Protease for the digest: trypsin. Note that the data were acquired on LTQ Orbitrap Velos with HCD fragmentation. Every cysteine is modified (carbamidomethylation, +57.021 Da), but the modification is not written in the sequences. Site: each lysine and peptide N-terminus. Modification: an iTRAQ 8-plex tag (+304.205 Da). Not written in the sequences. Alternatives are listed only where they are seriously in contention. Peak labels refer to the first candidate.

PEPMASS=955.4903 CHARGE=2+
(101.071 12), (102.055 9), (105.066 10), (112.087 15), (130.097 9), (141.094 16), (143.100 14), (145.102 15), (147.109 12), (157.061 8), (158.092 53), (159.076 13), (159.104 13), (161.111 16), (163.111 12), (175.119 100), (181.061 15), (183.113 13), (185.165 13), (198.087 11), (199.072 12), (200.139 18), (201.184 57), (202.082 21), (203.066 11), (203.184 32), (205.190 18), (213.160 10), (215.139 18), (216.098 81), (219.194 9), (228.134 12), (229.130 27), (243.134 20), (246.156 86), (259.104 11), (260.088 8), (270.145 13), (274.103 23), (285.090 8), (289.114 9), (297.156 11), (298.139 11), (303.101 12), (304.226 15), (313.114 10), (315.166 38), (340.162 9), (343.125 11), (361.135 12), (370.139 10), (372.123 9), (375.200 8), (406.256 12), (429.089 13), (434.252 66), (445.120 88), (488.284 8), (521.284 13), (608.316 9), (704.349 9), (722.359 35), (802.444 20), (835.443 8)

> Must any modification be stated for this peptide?
No, there is none to report.

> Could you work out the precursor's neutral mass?
That works out to 1908.966 Da: (m/z − 1.00728) × 2.

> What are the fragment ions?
{"y1 +R": 175.12, "y2 +A": 246.16, "y3 +E": 375.20, "y4 +L": 488.28, "y7 +SQV": 802.44, "b1 +E": 434.25, "b2 +S": 521.28, "b3 +S": 608.32, "b4 +N": 722.36, "b5 +L": 835.44, "y1-NH3": 158.09, "y2-NH3": 229.13, "b4-H2O": 704.35, "a1": 406.26, "internal-GDS": 260.09, "internal-TGD": 274.10, "internal-SSN": 289.11, "internal-SNL-H2O": 297.16, "internal-SNL": 315.17, "internal-TGDS": 361.14, "imm(Q)": 101.07, "imm(E)": 102.06, "imm(R-NH3)": 112.09}

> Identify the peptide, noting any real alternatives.
- ESSNLTGDSQVLEAR | firm, 99%

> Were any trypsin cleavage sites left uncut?
Missed sites: 0.

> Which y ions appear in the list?
y1, y2, y3, y4 and y7.